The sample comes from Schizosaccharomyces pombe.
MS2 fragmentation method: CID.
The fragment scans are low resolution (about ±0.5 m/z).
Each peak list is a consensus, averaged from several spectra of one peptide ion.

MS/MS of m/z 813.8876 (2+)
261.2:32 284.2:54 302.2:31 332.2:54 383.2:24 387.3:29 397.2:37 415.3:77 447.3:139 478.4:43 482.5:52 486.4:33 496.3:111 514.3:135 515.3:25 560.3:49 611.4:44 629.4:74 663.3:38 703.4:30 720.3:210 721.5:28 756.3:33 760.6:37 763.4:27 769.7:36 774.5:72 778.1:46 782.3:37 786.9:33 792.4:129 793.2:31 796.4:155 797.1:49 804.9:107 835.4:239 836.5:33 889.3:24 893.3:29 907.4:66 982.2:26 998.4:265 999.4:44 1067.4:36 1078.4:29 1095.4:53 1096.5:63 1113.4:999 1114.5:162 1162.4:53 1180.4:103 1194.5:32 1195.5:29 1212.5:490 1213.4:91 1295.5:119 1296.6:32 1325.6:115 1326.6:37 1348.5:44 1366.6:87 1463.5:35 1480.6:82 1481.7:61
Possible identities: {"TSLLVDYDC[+57.0215]LDANK": "99%"}
Modified residues: carbamidomethylation on C9
Formula: C69H111N17O26S
Theoretical neutral mass: 1625.7607 Da
Source protein: Thioredoxin domain-containing protein C21C3.12c (SPBC21C3.12c, Q9P7L1)
Protein positions: 104-117
Residues whose order the peaks leave open: S2-L3
Marked peaks: [(1113.4, "y9"), (1212.5, "y10"), (998.4, "y8"), (835.4, "y7"), (720.3, "y6"), (1114.5, "y9 M+1"), (447.3, "y4"), (514.3, "b5"), (792.4, "b7"), (1295.5, "b11"), (1325.6, "y11"), (496.3, "b5-H2O"), (804.9, "parent-H2O++"), (1180.4, "b10"), (1213.4, "y10 M+1"), (1366.6, "b12"), (1480.6, "b13"), (415.3, "b4"), (629.4, "b6"), (774.5, "b7-H2O"), (907.4, "b8"), (1096.5, "y9-NH3"), (1481.7, "b13 M+1"), (284.2, "b3-H2O"), (332.2, "y3"), (1095.4, "y9-H2O"), (560.3, "y5"), (1348.5, "b12-H2O"), (611.4, "b6-H2O"), (999.4, "y8 M+1"), (663.3, "y11++"), (1326.6, "y11 M+1"), (397.2, "b4-H2O"), (1067.4, "b9"), (836.5, "y7 M+1"), (486.4, "a5"), (1296.6, "b11 M+1"), (261.2, "y2"), (1194.5, "y10-H2O"), (302.2, "b3"), (387.3, "a4"), (763.4, "y13++"), (515.3, "b5 M+1")]